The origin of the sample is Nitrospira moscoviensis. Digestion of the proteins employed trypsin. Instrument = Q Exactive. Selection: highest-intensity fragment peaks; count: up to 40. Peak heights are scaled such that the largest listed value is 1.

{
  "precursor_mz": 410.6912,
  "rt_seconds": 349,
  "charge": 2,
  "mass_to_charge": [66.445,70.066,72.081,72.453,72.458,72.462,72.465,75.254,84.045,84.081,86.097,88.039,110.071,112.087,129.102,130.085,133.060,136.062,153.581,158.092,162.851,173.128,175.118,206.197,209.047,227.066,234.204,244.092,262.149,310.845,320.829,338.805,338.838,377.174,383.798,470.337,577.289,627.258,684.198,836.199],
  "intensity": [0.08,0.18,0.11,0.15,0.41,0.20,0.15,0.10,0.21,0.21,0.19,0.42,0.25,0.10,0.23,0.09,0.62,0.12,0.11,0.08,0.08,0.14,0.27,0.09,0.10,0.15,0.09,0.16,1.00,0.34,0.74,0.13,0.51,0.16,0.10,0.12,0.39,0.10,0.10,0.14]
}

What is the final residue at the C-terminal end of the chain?
R, that is, arginine.

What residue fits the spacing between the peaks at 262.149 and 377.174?
Observed difference: 115.025. Matching residue: aspartate (D). Residue mass: 115.027.

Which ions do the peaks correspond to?
262.15,y2+
88.04,a1+
577.29,y5+
175.12,y1+
84.05,imm. Q-NH3
86.10,imm. L/I
377.17,y3+
244.09,b2+
227.07,b2-NH3+
112.09,imm. R-NH3
158.09,y1-NH3+

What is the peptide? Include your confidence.
#1 DQSLDSR	confident

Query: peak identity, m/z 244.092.
The ion observed at m/z 244.092 is b2+. It represents the first 2 residues (DQ), charge 1+.